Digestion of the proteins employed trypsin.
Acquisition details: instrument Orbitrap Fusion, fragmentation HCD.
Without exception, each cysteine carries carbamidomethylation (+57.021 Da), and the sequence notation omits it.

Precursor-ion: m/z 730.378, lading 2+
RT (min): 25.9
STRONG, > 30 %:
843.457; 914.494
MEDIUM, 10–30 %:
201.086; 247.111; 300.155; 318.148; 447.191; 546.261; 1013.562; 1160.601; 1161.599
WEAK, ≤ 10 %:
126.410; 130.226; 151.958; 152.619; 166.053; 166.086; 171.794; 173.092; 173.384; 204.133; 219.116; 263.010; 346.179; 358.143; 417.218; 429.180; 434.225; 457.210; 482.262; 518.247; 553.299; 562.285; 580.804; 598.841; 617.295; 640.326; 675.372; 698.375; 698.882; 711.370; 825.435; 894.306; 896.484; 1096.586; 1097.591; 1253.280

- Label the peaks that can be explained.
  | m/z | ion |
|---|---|
| 173.092 | a2 |
| 201.086 | b2 |
| 204.133 | y2 |
| 219.116 | int. VM(ox)-CO |
| 247.111 | int. VM(ox) |
| 300.155 | b3 |
| 318.148 | int. M(ox)VA |
| 346.179 | int. VM(ox)V |
| 417.218 | int. VM(ox)VA |
| 429.180 | b4-H2O |
| 434.225 | y4 |
| 447.191 | b4 |
| 482.262 | b5-CH4SO |
| 546.261 | b5 |
| 553.299 | b6-CH4SO |
| 562.285 | y5 |
| 580.804 | y11^2+ |
| 617.295 | b6 |
| 640.326 | int. PALQTE |
| 675.372 | y6 |
| 698.375 | prec-CH4SO^2+ |
| 698.882 | prec-CH4SO^2+ M+1 |
| 825.435 | y8-H2O |
| 843.457 | y8 |
| 896.484 | y9-H2O |
| 914.494 | y9 |
| 1013.562 | y10 |
| 1160.601 | y11 |
| 1161.599 | y11 M+1 |

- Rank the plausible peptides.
  AEVM(ox)VAPALQTEGK 0.99

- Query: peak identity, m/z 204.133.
  That peak, m/z 204.133, is y2: the last 2 residues (GK), charge 1+.